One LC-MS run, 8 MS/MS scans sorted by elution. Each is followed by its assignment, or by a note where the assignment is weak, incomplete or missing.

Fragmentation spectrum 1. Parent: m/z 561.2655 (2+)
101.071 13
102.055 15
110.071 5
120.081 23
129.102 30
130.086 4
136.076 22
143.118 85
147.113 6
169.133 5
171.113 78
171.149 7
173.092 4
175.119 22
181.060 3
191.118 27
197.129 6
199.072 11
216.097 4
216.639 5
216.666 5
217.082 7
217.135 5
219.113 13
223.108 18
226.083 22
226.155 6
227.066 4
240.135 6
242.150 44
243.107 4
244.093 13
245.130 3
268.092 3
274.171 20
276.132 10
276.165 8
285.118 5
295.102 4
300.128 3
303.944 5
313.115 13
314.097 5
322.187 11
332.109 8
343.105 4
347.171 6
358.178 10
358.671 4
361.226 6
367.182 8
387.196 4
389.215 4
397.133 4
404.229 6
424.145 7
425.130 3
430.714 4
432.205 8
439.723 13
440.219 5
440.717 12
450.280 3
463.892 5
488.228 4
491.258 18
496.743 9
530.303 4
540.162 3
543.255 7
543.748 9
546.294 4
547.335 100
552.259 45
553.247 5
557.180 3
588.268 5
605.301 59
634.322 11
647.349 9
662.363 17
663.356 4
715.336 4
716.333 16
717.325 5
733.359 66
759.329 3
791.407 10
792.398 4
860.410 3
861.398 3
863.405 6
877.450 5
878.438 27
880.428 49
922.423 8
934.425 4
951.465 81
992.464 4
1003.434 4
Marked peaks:
- 175.119: y(1)+ +R
- 322.187: y(2)+ +F
- 450.280: y(3)+ +K
- 547.335: y(4)+ +P
- 274.171: y(4)++
- 662.363: y(5)+ +D
- 791.407: y(6)+ +E
- 878.438: y(7)+ +S
- 439.723: y(7)++
- 496.743: y(8)++ +N
- 244.093: b(2)+ +EN
- 530.303: y(4)-NH3+
- 430.714: y(7)-H2O++
- 488.228: y(8)-NH3++
- 226.083: b(2)-H2O+
- 227.066: b(2)-NH3+
- 313.115: b(3)-H2O+
- 314.097: b(3)-NH3+
- 557.180: b(5)-H2O+
- 102.055: a(1)+
- 216.097: a(2)+
- 552.259: p-H2O++
- 332.109: int. SED
- 120.081: imm(F)
Candidate peptides:
1. ENSEDPKFR | 99%
Specificity: one end was not made by the enzyme
Residues the ladder does not order: none

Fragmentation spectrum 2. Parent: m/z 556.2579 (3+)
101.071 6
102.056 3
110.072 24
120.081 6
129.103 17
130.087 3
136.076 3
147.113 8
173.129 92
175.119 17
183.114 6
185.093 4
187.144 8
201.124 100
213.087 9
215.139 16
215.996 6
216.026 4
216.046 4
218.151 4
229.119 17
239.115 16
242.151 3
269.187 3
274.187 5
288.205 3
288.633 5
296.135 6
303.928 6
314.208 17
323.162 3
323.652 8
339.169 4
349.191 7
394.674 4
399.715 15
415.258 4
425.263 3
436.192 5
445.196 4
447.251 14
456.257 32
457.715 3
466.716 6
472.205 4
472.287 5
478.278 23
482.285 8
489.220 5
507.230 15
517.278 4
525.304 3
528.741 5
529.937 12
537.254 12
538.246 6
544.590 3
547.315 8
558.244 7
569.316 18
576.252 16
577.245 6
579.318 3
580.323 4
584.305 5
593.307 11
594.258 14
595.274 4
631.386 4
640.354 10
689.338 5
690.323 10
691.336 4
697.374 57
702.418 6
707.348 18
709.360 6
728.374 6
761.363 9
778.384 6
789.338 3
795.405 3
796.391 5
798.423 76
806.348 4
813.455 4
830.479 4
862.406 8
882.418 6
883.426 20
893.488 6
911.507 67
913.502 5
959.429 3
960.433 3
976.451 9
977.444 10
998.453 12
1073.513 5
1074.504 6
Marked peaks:
- 175.119: y(1)+ +R
- 274.187: y(2)+ +V
- 478.278: y(4)+ +GF
- 593.307: y(5)+ +D
- 707.348: y(6)+ +N
- 778.384: y(7)+ +A
- 976.451: y(9)+ +DT(-h2o)
- 1073.513: y(10)+ +P
- 537.254: y(10)++
- 239.115: b(2)+ +HT
- 296.135: b(3)+ +G
- 507.230: b(5)+ +PN
- 594.258: b(6)+ +S
- 806.348: b(8)+ +PD
- 445.196: b(9)++ +T(-h2o)
- 689.338: y(6)-H2O+
- 690.323: y(6)-NH3+
- 761.363: y(7)-NH3+
- 959.429: y(9)-NH3+
- 528.741: y(10)-NH3++
- 489.220: b(5)-H2O+
- 576.252: b(6)-H2O+
- 577.245: b(6)-NH3+
- 288.633: b(6)-H2O++
- 394.674: b(8)-H2O++
- 436.192: b(9)-H2O++
- 472.205: b(10)-NH3++
- 110.072: imm(H)
- 120.081: imm(F)
- 960.433: y(9)-NH3+ isotope
Candidate peptides:
1. HTGPNSPDT(-h2o)ANDGFVR | 50%
2. HTGPNSPD(-h2o)TANDGFVR | 40%
The site of the modification is ambiguous.

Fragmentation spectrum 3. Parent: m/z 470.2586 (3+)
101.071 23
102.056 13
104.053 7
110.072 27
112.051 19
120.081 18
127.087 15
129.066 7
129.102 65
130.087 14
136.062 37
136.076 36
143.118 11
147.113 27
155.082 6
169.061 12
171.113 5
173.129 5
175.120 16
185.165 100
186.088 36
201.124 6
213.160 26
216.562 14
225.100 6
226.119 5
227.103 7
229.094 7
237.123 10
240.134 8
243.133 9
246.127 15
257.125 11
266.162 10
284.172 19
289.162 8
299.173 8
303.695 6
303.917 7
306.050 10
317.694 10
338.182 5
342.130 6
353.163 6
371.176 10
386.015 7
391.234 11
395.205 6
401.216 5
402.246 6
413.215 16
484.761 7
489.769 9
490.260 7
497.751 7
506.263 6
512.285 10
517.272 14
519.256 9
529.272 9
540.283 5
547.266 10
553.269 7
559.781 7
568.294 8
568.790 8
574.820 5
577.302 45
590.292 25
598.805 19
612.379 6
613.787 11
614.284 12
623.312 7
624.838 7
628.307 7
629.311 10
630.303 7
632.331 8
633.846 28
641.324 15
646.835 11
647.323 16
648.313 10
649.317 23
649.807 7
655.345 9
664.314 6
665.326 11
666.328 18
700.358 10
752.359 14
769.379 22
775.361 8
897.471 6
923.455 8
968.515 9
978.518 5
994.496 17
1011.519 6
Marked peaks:
- 147.113: y(1)+ +K
- 284.172: y(2)+ +H
- 413.215: y(3)+ +E
- 512.285: y(4)+ +V
- 641.324: y(5)+ +E
- 769.379: y(6)+ +Q
- 1011.519: y(8)+ +AK(carb)
- 506.263: y(8)++
- 598.805: y(10)++ +GQ
- 655.345: y(11)++ +L
- 213.160: b(2)+ +VL
- 897.471: b(8)+
- 129.102: y(1)-H2O+
- 130.087: y(1)-NH3+
- 266.162: y(2)-H2O+
- 395.205: y(3)-H2O+
- 623.312: y(5)-H2O+
- 752.359: y(6)-NH3+
- 923.455: y(7)-NH3+
- 994.496: y(8)-NH3+
- 497.751: y(8)-NH3++
- 590.292: y(10)-NH3++
- 646.835: y(11)-NH3++
- 489.769: b(9)-H2O++
- 490.260: b(9)-NH3++
- 185.165: a(2)+
- 257.125: int. GQA
- 299.173: int. LGQ
- 101.071: imm(Q)
- 102.056: imm(E)
- 110.072: imm(H)
Candidate peptides:
1. VLGQAK(carb)QEVEHK | 60%
2. (carb)-VLGQAKQEVEHK | 25%
The site of the modification is ambiguous.

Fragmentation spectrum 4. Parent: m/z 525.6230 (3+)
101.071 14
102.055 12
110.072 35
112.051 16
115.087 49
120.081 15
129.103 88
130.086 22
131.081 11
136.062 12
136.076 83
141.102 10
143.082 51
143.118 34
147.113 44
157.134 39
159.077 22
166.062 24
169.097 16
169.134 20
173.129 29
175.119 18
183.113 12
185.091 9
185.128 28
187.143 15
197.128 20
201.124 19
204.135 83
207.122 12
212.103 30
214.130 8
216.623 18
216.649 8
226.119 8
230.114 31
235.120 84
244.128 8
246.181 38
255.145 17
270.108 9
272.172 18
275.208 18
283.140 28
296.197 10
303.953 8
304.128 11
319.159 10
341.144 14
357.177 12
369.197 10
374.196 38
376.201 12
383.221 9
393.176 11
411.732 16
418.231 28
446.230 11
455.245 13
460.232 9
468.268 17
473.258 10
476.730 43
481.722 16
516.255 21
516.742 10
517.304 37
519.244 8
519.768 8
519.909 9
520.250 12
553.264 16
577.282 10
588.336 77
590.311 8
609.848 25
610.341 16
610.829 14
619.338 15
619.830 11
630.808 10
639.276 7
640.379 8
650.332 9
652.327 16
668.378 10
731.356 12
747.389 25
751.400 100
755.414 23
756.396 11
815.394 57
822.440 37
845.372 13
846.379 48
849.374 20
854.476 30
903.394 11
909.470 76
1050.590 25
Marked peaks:
- 147.113: y(1)+ +K
- 275.208: y(2)+ +K
- 640.379: y(5)+ +DIH
- 755.414: y(6)+ +N(deam)
- 854.476: y(7)+ +V
- 1050.590: y(9)+ +PV
- 609.848: y(11)++ +PA
- 185.128: b(2)+ +LA
- 357.177: b(4)+ +GD
- 129.103: y(1)-H2O+
- 130.086: y(1)-NH3+
- 369.197: y(6)-H2O++
- 468.268: y(8)-H2O++
- 157.134: a(2)+
- 110.072: imm(H)
Candidate peptides:
1. LAGDPAPVVN(deam)DIHKK | 90%
Residues the ladder does not order: L1-A2, G3-D4, P5-A6, P7-V8, D11-H13

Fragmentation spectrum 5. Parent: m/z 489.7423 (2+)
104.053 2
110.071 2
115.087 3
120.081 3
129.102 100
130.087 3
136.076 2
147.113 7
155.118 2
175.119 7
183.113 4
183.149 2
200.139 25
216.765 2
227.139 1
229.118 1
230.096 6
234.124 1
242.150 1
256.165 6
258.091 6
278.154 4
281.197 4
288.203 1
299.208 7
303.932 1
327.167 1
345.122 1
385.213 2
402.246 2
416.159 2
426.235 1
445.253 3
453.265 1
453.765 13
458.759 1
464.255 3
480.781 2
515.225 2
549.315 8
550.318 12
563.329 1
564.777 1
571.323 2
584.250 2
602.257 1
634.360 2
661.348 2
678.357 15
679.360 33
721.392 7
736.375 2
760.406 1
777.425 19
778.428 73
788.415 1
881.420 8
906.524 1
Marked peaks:
- 147.113: y(1)+ +K
- 278.154: y(2)+ +M
- 464.255: y(4)+ +SV
- 563.329: y(5)+ +V
- 634.360: y(6)+ +A
- 721.392: y(7)+ +S
- 881.420: y(8)+ +C(cam)
- 258.091: b(2)+ +PC(cam)
- 345.122: b(3)+ +S
- 416.159: b(4)+ +A
- 515.225: b(5)+ +V
- 602.257: b(6)+ +S
- 129.102: y(1)-H2O+
- 130.087: y(1)-NH3+
- 584.250: b(6)-H2O+
- 230.096: a(2)+
- 104.053: imm(M)
Candidate peptides:
1. PC(cam)SAVSVMK | 90%
Specificity: one end was not made by the enzyme
Residues the ladder does not order: none

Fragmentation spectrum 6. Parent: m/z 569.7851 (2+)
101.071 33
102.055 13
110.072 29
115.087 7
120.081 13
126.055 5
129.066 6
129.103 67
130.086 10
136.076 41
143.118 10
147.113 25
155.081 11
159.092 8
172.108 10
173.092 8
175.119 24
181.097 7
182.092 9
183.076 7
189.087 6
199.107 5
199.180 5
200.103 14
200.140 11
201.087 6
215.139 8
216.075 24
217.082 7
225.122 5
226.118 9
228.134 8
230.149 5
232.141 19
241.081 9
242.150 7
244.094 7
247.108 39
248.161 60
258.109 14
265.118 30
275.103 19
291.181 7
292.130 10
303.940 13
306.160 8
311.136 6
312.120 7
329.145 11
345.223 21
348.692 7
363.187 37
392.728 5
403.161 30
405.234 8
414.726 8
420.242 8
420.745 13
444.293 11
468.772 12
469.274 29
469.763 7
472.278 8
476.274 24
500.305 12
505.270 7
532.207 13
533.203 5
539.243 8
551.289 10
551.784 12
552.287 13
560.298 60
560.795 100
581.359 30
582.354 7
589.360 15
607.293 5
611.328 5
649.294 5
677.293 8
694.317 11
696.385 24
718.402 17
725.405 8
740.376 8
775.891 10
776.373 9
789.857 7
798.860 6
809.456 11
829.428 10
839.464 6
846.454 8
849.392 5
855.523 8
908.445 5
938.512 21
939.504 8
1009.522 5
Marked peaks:
- 147.113: y(1)+ +K
- 248.161: y(2)+ +T
- 363.187: y(3)+ +N(deam)
- 476.274: y(4)+ +L
- 589.360: y(5)+ +L
- 718.402: y(6)+ +E
- 846.454: y(7)+ +Q
- 1009.522: y(8)+ +Y
- 505.270: y(8)++
- 776.373: b(6)+
- 129.103: y(1)-H2O+
- 130.086: y(1)-NH3+
- 230.149: y(2)-H2O+
- 829.428: y(7)-NH3+
- 414.726: y(7)-H2O++
- 275.103: b(2)-H2O+
- 403.161: b(3)-H2O+
- 532.207: b(4)-H2O+
- 102.055: a(1)+
- 265.118: a(2)+
- 101.071: imm(Q)
- 136.076: imm(Y)
Candidate peptides:
1. EYQELLN(deam)TK | 99%
Residues the ladder does not order: none

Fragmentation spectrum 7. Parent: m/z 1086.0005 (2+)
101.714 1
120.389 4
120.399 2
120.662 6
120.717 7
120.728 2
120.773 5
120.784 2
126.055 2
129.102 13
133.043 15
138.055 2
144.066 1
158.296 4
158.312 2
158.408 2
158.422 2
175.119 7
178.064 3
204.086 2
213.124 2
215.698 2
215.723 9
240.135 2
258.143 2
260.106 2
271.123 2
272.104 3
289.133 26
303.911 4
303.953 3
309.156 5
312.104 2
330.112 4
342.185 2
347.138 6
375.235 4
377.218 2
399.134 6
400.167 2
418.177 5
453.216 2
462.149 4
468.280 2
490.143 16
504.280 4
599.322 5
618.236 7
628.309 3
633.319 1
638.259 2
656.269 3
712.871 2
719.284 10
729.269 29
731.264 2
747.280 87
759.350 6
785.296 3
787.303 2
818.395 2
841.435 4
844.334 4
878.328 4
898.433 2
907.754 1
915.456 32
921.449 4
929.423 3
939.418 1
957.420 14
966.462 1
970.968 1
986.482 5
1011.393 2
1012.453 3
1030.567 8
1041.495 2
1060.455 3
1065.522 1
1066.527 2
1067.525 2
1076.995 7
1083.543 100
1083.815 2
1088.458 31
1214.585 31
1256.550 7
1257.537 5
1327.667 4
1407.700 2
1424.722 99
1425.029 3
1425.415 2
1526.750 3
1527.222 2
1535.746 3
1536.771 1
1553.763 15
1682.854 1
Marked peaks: -
Candidate peptides: not identified

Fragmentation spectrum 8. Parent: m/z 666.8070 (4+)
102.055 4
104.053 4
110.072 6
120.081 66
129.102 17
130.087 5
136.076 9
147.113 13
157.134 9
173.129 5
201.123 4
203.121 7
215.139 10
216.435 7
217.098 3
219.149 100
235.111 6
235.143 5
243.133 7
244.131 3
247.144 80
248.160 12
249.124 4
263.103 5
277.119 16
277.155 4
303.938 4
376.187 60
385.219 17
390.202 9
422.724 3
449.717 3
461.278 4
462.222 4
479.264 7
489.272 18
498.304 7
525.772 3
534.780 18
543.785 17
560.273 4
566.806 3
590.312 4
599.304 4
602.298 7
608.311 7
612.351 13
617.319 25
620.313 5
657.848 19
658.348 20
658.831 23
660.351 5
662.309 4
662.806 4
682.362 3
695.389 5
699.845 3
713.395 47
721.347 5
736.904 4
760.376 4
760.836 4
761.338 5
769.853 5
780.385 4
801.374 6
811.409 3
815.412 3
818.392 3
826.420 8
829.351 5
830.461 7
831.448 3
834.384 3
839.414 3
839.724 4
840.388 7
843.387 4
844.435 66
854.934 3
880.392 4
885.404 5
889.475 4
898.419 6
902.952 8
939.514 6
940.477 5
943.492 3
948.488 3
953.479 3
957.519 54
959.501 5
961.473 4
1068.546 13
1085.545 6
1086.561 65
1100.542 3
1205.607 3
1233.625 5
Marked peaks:
- 147.113: y(1)+ +K
- 590.312: y(5)+
- 961.473: y(8)+ +GQW
- 662.309: y(11)++ +M(ox)QS
- 769.853: y(13)++ +NT
- 843.387: y(14)++ +F
- 801.374: y(20)+++
- 839.724: y(21)+++ +D
- 263.103: b(2)+ +FD
- 880.392: b(7)+
- 129.102: y(1)-H2O+
- 130.087: y(1)-NH3+
- 760.836: y(13)-H2O++
- 761.338: y(13)-NH3++
- 834.384: y(14)-H2O++
- 662.806: b(11)-NH3++
- 235.111: a(2)+
- 102.055: imm(E)
- 104.053: imm(M)
- 120.081: imm(F)
Candidate peptides:
1. FDGW(diox)DKVVFNTM(ox)QSGQWGKEEK | 35%

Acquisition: Material from Mus musculus was analysed. The sample: genotype: wild type; health: healthy. Protein digestion was performed with trypsin. Peptides were fragmented with HCD and the spectra were recorded on Q Exactive HF-X.